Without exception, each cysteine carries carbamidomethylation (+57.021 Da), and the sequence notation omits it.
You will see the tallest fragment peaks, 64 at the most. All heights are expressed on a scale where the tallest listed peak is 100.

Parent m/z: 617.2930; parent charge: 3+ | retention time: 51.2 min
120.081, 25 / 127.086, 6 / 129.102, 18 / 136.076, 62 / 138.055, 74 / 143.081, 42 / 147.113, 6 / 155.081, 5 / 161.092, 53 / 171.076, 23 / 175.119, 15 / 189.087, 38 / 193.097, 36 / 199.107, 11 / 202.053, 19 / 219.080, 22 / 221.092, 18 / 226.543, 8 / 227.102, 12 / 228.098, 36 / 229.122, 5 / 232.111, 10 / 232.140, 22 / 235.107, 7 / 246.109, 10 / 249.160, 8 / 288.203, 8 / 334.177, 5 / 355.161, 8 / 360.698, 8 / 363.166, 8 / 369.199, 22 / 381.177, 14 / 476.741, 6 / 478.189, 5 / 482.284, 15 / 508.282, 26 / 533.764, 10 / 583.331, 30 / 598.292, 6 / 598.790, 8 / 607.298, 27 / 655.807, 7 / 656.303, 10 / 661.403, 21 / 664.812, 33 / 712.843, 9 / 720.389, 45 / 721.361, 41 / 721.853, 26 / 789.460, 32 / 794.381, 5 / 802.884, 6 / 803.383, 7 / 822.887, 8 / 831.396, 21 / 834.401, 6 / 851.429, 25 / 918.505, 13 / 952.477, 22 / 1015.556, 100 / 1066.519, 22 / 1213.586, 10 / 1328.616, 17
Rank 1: STGYLDFNTMHTLHGR
Conf.: 0.99
Formula: C80H120N24O25S
Calculated mass: 1848.8577 Da
Error: -0.3 ppm
Intensity explained: 61%
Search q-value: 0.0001
Source protein: 2-oxoacid:ferredoxin oxidoreductase, beta subunit (Ferpe_1137, H9UCJ5)
Organism: Fervidobacterium pennivorans
Residues the ladder does not order: S1-T2
Assignments: immonium F (120.08); immonium Y (136.08); a2 (161.09); b2-H2O (171.08); y1 (175.12); b2 (189.09); int. GY-CO (193.10); int. GY (221.09); b3-H2O (228.10); y2 (232.14); b3 (246.11); int. GYL (334.18); y6(2+) (360.70); int. FNT (363.17); y3 (369.20); y8(2+) (476.74); int. DFNT (478.19); y4 (482.28); y9(2+) (533.76); y5 (583.33); y10-H2O(2+) (598.29); y10-NH3(2+) (598.79); y10(2+) (607.30); y11-H2O(2+) (655.81); y11-NH3(2+) (656.30); y11(2+) (664.81); y12-NH3(2+) (712.84); y6 (720.39); y12(2+) (721.36); y13(2+) (802.88); y13(2+) M+1 (803.38); y14-NH3(2+) (822.89); y14(2+) (831.40); y7-NH3 (834.40); y7 (851.43); y8 (952.48); y9 (1066.52); y10 (1213.59); y11 (1328.62)

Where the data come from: Species sampled: Fervidobacterium pennivorans DSM 9078. The sample: strain: DSM 9078; genome: CP003260. Digest: trypsin. Source instrument: Orbitrap Exploris 480.